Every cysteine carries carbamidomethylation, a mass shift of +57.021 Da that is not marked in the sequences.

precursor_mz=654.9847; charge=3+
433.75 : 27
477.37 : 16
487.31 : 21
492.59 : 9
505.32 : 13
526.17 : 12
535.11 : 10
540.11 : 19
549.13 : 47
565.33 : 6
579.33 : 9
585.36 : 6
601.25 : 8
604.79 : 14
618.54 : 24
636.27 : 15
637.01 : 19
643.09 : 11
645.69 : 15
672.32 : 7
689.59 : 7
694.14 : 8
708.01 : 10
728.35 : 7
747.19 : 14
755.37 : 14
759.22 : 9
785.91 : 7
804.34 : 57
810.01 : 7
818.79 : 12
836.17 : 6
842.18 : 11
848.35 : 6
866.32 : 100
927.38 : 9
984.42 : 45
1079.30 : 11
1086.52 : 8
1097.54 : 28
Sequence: GVGLGGGSGLGDGLDGDFGLDK, 0.90
PTMs: none
Monoisotopic mass: 1961.9330 Da
Precursor mass error: -0.4 ppm
Share of listed intensity explained: 51%
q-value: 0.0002
Protein match: Spider silk-constituting element SpiCE-NMi1 (SpiCE-NMi1, A0A8X6WI55)
Location: 1011-1032
Species: Trichonephila clavipes
Precursor neutral mass: 1961.932 Da
Residues whose order the peaks leave open: G1-L4, G5-S8, G9-L10, G11-D12, D15-G16, F18-K22
What each peak is:
* 433.75 = y8^2
* 492.59 = b13^2
* 549.13 = b14^2
* 579.33 = y5
* 585.36 = b8
* 604.79 = y12^2
* 694.14 = y6
* 755.37 = b10
* 785.91 = b19-18^2
* 810.01 = y18-18^2
* 818.79 = y18^2
* 848.35 = y8-18
* 866.32 = y8
* 927.38 = b12
* 984.42 = b13
* 1097.54 = b14

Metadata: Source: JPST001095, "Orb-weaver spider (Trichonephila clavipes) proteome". Sample source (organism): Trichonephila clavipes. Experimental condition: material: dragline silk. Proteins were digested with trypsin. Data acquired on LTQ Orbitrap. Fragment m/z values are accurate only to about 0.5.